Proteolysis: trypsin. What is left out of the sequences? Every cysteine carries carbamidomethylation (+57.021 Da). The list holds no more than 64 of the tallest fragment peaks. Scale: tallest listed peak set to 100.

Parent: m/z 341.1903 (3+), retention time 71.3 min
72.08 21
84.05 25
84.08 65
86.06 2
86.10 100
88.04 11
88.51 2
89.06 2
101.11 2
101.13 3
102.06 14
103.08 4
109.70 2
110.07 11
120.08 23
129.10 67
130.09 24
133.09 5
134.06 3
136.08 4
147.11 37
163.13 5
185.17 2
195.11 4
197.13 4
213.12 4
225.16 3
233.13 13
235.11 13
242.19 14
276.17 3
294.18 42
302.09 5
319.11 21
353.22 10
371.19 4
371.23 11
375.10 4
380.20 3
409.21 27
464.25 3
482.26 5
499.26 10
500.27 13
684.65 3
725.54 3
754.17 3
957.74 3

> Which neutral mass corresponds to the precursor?
The calculation (m/z − 1.00728) × 3 returns 1020.549 Da.

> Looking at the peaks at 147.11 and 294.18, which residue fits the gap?
Subtraction gives 147.07, which matches the residue mass of phenylalanine (F) (147.07).

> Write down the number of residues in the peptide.
8 residues long.

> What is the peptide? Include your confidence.
KLEELDFK, 99%

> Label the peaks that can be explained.
86.10 imm. L/I; 129.10 y1-H2O; 84.08 imm. K-NH3; 294.18 y2; 147.11 y1; 409.21 y3; 84.05 imm. E-H2O; 130.09 y1-NH3; 120.08 imm. F; 102.06 imm. E; 242.19 b2; 500.27 b4; 88.04 imm. D; 371.23 b3; 353.22 b3-H2O; 482.26 b4-H2O; 276.17 y2-H2O; 225.16 b2-NH3; 101.11 a1

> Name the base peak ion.
The peak at m/z 86.10 is imm. L/I: the immonium ion of leucine or isoleucine.

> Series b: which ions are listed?
b2, b3 and b4.

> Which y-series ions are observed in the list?
y1, y2 and y3.